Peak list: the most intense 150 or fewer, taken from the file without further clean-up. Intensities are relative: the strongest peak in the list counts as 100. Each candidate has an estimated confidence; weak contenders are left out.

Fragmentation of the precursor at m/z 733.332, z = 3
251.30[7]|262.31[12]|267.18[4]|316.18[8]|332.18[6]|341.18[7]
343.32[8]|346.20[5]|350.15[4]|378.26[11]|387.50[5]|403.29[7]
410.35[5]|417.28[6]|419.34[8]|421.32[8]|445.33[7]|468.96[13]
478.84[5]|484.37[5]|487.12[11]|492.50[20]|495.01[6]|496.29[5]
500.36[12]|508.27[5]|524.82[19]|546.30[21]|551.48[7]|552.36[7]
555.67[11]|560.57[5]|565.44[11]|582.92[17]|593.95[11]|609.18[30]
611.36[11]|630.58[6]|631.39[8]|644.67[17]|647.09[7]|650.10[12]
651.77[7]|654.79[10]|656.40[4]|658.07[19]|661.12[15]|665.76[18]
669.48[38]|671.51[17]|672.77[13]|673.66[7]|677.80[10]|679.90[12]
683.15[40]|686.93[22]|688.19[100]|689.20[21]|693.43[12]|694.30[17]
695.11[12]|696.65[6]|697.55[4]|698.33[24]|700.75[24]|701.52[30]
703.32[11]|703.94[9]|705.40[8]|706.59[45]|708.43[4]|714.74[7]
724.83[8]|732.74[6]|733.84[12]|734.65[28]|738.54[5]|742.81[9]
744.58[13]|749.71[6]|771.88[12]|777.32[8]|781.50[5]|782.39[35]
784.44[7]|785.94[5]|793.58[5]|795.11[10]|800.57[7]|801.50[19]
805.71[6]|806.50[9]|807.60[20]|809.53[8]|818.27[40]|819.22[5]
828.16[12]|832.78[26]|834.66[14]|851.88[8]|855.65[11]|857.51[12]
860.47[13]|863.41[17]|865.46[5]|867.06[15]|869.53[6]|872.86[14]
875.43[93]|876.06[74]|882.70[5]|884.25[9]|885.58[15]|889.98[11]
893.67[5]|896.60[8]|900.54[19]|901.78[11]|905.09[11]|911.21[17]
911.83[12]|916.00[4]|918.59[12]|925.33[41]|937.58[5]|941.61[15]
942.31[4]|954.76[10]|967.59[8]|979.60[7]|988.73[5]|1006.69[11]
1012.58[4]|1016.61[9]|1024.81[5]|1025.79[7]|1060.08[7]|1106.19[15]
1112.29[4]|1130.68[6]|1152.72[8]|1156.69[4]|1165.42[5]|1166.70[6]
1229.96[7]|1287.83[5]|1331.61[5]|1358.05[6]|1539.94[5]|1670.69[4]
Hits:
- EGYVDM[Oxidation]ISAGNGFATHDIER 99%
Formula: C93H140N26O34S
Intensity explained: 24%
Cleavages seen: 11 of 19
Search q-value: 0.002
Neutral mass: 2196.974 Da
Matched peaks:
332.18 b3-H2O
350.15 b3
417.28 y3
546.30 b5-H2O
609.18 y11++
644.67 y12++
669.48 y5
671.51 y18+++
688.19 y13++
744.58 y14++
818.27 y15++
875.43 y16++
911.21 b8
925.33 y17++
1006.69 y18++
1012.58 b19++

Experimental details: Species sampled: Haloferax volcanii. Experimental condition: material: cytoplasmic extract, nickel affinity eluate; extract: His6-tag co-affinity isolation, tryptic digest. Proteolytic enzyme: trypsin. MS2 spectra: CID, acquired on LTQ Orbitrap Velos. Fragments were measured at unit resolution, so match them within 0.5 m/z.